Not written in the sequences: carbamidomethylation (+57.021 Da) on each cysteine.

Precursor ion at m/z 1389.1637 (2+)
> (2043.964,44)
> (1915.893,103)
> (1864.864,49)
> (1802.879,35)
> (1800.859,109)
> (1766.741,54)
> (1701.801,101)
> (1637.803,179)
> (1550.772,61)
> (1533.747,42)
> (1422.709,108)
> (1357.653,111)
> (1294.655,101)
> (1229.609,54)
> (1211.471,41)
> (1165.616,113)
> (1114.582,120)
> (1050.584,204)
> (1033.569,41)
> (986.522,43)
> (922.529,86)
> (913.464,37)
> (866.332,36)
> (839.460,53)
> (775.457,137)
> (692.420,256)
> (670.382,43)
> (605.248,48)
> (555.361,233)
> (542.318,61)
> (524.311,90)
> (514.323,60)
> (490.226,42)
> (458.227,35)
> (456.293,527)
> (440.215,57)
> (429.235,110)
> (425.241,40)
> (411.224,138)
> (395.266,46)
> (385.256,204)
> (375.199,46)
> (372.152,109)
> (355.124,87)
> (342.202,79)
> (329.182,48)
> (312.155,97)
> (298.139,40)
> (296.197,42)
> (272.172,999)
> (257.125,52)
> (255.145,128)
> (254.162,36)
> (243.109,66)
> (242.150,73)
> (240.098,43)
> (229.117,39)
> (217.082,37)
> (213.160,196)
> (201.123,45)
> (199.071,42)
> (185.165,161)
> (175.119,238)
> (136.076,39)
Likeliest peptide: LVESLQQDYSQQEDQFM[Oxidation]HVAIPR
Estimated confidence: secure, 99%
Modifications: oxidation on M17
Molecular formula: C120H185N33O41S
Calculated monoisotopic mass: 2776.3126 Da
Error: +0.1 ppm
Matched intensity: 84%
Bonds covered: 17 of 22
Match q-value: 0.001
From protein: Inactive selenide, water dikinase-like protein (LOC118266429, A0A2H1V151)
Peak labels:
mz,ion
136.08,immonium Y
175.12,y1
185.17,a2
199.07,internal ES-H2O
201.12,internal SL
213.16,b2
217.08,internal ES
229.12,internal VE
242.15,internal LQ
254.16,y2-H2O
255.15,y2-NH3
257.13,internal QQ
272.17,y2
329.18,internal SLQ
342.20,b3
372.15,internal QQD
385.26,y3
411.22,b4-H2O
429.24,b4
456.29,y4
458.23,internal ESLQ
514.32,a5
524.31,b5-H2O
542.32,b5
555.36,y5
670.38,b6
692.42,y6
775.46,y7-CH4SO
839.46,y7
913.46,b8
922.53,y8-CH4SO
986.52,y8
1050.58,y9-CH4SO
1114.58,y9
1165.62,y10-CH4SO
1229.61,y10
1294.66,y11-CH4SO
1422.71,y12-CH4SO
1550.77,y13-CH4SO
1637.80,y14-CH4SO
1701.80,y14
1800.86,y15-CH4SO
1864.86,y15
1915.89,y16-CH4SO

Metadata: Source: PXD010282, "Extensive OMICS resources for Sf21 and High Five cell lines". Organisms in this study: Spodoptera frugiperda and Trichoplusia ni. Recorded for this sample: strain: Sf21; material: cells; extract: tryptic peptides, high pH reversed-phase prefractionated; method: MaxQuant Andromeda peak list, HCD FTMS. The protease used was trypsin. Fragments with a clear isotope pattern were recalculated as singly charged ions.